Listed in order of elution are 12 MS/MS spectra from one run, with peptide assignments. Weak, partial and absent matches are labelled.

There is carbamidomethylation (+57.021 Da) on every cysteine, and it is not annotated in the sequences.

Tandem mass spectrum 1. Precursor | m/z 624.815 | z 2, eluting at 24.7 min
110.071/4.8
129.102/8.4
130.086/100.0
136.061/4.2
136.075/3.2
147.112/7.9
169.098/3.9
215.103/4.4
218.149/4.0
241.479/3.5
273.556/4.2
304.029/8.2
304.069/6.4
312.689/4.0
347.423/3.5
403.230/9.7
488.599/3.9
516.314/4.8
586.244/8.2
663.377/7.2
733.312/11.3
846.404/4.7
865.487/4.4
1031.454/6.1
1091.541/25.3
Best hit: unidentified

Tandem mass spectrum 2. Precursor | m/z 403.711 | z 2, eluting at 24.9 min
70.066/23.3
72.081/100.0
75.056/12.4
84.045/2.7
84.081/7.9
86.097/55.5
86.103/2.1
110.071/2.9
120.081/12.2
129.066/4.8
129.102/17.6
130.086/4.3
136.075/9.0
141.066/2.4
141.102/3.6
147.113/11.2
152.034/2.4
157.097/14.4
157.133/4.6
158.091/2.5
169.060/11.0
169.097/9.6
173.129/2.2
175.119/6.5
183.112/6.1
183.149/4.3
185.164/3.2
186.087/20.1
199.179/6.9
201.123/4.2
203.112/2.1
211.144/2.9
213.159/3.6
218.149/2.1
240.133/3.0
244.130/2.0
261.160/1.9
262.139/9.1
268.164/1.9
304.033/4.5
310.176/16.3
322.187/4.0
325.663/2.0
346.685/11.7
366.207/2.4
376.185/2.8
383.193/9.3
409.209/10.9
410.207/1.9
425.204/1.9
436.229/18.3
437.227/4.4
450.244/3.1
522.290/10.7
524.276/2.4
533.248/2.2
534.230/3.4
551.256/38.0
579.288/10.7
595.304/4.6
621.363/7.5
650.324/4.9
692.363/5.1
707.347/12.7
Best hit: no peptide assigned

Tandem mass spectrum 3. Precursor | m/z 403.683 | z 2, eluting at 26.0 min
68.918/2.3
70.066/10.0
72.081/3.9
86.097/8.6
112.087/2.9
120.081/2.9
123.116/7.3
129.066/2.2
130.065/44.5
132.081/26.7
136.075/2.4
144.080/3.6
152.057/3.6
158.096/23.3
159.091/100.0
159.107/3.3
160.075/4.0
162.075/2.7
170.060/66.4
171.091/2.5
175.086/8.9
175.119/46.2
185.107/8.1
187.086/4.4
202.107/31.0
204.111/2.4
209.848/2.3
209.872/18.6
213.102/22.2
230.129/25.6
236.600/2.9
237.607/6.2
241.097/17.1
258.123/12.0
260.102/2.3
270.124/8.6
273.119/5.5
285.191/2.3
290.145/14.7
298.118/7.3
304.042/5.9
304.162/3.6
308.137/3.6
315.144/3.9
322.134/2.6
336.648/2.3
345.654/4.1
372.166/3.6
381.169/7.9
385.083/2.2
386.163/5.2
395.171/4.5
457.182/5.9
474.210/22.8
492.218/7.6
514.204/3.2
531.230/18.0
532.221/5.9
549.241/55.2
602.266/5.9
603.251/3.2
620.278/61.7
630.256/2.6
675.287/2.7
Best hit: no peptide assigned

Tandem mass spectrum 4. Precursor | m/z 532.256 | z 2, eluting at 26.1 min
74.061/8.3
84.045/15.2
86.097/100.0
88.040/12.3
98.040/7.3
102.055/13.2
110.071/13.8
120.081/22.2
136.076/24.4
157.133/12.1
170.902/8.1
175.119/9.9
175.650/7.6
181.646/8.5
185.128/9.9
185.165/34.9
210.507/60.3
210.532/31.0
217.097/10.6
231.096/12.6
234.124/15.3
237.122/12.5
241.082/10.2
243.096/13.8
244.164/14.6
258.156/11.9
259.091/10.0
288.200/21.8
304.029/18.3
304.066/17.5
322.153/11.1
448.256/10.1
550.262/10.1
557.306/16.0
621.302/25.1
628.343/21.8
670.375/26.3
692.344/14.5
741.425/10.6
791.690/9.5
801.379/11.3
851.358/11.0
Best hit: EELAAIDM[+15.9949]R, probability 90%
Mods: oxidation on M8
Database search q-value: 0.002
Assignments: 175.119 [y1]; 322.153 [y2]; 550.262 [y4]; 621.302 [y5]; 692.344 [y6]; 259.091 [b2]; 258.156 [y2-CH4SO]; 557.306 [y5-CH4SO]; 628.343 [y6-CH4SO]; 741.425 [y7-CH4SO]; 241.082 [b2-H2O]; 102.055 [a1]; 231.096 [a2]; 84.045 [imm(E-H2O)]; 86.097 [imm(L/I)]; 88.040 [imm(D)]

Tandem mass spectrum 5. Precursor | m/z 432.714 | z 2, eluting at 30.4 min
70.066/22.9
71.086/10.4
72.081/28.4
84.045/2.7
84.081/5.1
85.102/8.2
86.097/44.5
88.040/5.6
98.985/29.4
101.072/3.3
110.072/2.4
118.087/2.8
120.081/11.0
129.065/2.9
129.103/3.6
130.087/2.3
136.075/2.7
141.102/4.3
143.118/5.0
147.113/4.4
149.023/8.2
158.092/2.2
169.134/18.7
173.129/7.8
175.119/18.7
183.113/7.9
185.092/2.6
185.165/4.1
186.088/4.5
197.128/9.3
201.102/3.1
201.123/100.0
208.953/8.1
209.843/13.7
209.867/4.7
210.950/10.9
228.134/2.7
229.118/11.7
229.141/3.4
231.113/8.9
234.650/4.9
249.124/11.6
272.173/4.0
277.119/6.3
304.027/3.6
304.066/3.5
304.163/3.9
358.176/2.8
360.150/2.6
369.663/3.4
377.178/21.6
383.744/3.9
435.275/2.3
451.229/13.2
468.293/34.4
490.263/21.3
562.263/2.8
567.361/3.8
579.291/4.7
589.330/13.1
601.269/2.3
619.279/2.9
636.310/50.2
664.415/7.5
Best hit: DLGQFER, probability 85%
Mods: none
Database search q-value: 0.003
Assignments: 175.119 [y1]; 304.163 [y2]; 451.229 [y3]; 579.291 [y4]; 636.310 [y5]; 229.118 [b2]; 158.092 [y1-NH3]; 562.263 [y4-NH3]; 619.279 [y5-NH3]; 88.040 [a1]; 201.123 [a2]; 84.045 [imm(E-H2O)]; 86.097 [imm(L/I)]; 101.072 [imm(Q)]; 120.081 [imm(F)]

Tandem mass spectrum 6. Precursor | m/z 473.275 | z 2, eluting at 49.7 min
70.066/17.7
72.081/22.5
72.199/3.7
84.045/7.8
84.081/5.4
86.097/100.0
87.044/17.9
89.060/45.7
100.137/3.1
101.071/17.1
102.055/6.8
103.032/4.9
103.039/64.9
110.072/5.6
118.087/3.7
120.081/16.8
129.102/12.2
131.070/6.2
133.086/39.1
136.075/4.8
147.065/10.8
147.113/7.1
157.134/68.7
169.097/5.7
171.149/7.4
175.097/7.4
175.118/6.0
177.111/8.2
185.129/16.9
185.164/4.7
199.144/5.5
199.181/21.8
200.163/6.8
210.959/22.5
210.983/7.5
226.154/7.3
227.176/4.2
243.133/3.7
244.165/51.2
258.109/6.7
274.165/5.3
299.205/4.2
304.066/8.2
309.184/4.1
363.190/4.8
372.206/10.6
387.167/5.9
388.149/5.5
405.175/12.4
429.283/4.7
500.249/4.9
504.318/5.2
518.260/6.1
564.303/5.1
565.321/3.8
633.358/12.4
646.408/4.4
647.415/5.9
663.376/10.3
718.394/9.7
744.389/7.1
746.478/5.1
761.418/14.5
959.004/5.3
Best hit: none found

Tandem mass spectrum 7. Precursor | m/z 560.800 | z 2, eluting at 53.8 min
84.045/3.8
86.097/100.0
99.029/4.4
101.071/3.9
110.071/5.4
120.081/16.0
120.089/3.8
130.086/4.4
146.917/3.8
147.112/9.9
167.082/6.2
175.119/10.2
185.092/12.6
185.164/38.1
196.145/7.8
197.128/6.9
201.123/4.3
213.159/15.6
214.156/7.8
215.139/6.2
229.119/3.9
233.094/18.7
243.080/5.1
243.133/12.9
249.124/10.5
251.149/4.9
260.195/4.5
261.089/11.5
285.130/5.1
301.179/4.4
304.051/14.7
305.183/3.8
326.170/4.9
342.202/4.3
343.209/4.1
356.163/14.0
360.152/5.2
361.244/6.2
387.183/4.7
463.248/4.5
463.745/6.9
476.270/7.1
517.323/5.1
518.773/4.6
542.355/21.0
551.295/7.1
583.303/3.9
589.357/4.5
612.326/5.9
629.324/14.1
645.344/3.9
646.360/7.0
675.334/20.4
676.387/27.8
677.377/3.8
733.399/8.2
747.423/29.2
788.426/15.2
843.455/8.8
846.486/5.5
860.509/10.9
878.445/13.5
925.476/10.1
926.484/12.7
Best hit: EMLASIDTLK, probability 99%
Mods: none
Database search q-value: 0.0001
Assignments: 147.112 [y1]; 260.195 [y2]; 361.244 [y3]; 476.270 [y4]; 589.357 [y5]; 676.387 [y6]; 747.423 [y7]; 860.509 [y8]; 261.089 [b2]; 130.086 [y1-NH3]; 243.080 [b2-H2O]; 356.163 [b3-H2O]; 233.094 [a2]; 84.045 [imm(E-H2O)]; 86.097 [imm(L/I)]

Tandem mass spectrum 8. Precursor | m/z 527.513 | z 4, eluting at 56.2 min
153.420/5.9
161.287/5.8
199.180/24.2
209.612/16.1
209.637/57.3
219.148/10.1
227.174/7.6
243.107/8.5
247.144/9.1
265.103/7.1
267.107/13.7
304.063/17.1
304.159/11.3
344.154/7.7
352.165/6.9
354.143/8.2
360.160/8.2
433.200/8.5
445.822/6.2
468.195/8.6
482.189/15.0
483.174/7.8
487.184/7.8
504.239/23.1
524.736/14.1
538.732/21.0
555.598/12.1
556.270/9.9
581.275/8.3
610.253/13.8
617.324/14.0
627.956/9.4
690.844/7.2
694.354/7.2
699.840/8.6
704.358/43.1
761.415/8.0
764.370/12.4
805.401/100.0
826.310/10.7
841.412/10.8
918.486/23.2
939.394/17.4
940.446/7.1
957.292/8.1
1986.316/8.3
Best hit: ILSEHEVEDHLTSIAERE, probability 99%
Mods: none
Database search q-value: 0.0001
Assignments: 304.159 [y2]; 433.200 [y3]; 504.239 [y4]; 617.324 [y5]; 704.358 [y6]; 805.401 [y7]; 918.486 [y8]; 699.840 [y12²⁺]; 764.370 [y13²⁺]; 555.598 [y14³⁺]; 227.174 [b2]; 690.844 [y12-H2O²⁺]; 199.180 [a2]; 267.107 [EH internal]

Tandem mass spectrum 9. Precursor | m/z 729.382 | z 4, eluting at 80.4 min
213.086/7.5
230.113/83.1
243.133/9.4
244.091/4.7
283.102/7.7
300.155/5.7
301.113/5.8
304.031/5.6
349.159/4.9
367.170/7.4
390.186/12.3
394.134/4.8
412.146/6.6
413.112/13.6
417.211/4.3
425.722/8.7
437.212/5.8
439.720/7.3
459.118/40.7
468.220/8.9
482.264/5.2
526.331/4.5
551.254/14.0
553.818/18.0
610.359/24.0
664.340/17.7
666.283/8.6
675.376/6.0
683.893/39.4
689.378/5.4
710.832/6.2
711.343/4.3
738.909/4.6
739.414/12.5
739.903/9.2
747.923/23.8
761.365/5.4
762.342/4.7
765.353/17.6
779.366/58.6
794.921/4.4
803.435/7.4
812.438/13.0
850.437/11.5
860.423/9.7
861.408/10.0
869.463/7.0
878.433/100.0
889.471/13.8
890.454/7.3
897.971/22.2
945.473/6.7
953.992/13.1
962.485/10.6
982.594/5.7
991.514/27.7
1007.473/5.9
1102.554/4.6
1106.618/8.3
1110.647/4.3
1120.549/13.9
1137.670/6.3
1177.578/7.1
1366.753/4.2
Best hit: not identified

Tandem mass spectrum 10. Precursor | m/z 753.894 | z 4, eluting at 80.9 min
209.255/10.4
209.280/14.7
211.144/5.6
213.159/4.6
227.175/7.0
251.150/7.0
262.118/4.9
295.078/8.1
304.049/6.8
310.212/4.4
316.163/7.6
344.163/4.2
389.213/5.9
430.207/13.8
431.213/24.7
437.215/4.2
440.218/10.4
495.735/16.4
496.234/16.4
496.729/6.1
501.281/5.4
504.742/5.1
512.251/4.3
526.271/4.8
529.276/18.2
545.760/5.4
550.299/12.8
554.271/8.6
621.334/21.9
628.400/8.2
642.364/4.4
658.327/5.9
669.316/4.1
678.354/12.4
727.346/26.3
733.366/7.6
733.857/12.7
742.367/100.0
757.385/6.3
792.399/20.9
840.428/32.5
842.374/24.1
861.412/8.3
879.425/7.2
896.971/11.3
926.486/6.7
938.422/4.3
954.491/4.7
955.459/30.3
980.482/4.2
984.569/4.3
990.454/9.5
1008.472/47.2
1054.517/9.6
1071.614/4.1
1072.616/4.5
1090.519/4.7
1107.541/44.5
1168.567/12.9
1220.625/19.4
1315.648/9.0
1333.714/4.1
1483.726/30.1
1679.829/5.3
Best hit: no confident match

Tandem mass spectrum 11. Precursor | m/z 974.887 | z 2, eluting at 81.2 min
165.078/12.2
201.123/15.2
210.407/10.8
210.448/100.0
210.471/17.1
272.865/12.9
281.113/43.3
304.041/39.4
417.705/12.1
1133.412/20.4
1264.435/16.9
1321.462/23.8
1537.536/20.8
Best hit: KEEEEEEDDMGFSLFD, probability 90%
Mods: none
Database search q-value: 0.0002
Assignments: 281.113 [y2]; 1133.412 [b9]; 1264.435 [b10]; 1321.462 [b11]; 1537.536 [b13-H2O]

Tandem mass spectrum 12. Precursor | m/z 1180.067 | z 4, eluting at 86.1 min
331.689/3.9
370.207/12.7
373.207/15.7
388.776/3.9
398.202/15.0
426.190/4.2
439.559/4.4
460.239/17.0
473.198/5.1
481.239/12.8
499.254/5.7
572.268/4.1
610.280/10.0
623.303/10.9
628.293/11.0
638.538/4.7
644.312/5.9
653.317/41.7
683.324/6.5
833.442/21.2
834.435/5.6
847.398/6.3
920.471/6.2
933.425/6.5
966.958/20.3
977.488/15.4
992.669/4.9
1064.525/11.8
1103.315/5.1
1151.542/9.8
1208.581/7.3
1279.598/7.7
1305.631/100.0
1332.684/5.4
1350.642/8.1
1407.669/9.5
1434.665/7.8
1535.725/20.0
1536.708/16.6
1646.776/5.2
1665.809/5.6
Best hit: unknown

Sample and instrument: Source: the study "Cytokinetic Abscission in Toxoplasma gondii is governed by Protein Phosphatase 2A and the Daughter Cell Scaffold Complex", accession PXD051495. This one is from Toxoplasma gondii. Parasite lysates immunoprecipitated with anti-Ty or anti-myc on protein A beads; iST kit (IP) or urea/trypsin in-solution digestion (input); nanoLC C18 90 min gradient, Q Exactive HF, data-dependent HCD. Digestion was done with trypsin. These spectra were measured on Q Exactive HF.